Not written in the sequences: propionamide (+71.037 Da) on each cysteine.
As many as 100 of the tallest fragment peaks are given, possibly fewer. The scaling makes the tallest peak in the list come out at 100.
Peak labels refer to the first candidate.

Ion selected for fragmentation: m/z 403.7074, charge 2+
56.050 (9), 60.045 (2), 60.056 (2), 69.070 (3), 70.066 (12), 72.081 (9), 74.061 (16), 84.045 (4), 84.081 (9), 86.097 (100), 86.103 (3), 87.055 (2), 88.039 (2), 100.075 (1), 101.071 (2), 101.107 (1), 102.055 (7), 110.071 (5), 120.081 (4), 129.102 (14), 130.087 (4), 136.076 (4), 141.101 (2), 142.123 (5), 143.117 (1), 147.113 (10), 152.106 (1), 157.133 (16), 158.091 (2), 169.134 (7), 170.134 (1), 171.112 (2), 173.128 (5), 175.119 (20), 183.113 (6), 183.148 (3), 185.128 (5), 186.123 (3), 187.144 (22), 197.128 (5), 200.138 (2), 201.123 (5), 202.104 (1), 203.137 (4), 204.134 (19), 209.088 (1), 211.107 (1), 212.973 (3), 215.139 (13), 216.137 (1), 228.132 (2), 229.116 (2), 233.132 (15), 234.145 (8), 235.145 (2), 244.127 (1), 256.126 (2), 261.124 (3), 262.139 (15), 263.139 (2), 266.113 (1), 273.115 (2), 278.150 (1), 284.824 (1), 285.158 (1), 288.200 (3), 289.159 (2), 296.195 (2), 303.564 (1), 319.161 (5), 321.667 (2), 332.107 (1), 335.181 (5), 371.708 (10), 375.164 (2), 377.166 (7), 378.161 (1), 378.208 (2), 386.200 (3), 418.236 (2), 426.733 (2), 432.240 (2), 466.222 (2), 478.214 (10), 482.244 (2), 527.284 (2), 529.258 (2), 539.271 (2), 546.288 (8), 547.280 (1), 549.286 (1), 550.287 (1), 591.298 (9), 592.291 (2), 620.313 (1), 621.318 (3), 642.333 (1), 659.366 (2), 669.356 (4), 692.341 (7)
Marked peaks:
84.08: Imm-K-NH3
86.10: Imm-L/I
87.06: Imm-N
88.04: Imm-D
101.11: Imm-K
129.10: y(1)-H2O
130.09: y(1)-NH3
147.11: y(1)
186.12: y(2)-H2O
197.13: b(2)-CH4SO
204.13: y(2)
233.13: a(2)
261.12: b(2)
319.16: y(3)
371.71: prec-CH4SO^2
375.16: b(3)
432.24: y(4)
529.26: y(5)-NH3
546.29: y(5)
642.33: y(6)-NH3
659.37: y(6)
Interpretation: M[Oxidation]INIDGK (0.99)
Elemental formula: C33H59N9O12S | Error: -0.2 ppm | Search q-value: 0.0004 | Source protein: VPS35 endosomal protein-sorting factor-like (VPS35L, A0ABI0NJF3) | Residues: 758-764 | Protein's organism: Bos taurus | Precursor neutral mass: 805.400 Da | Order not fixed by the main ion series: none

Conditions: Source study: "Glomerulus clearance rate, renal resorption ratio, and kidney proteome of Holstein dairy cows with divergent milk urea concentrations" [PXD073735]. The analysed material came from Bos taurus. Experimental condition: strain: German Holstein; material: kidney cortex and medulla; medium: total mixed ration, 15% crude protein. Peptides were produced with trypsin as the protease. Spectrometer: Q Exactive HF.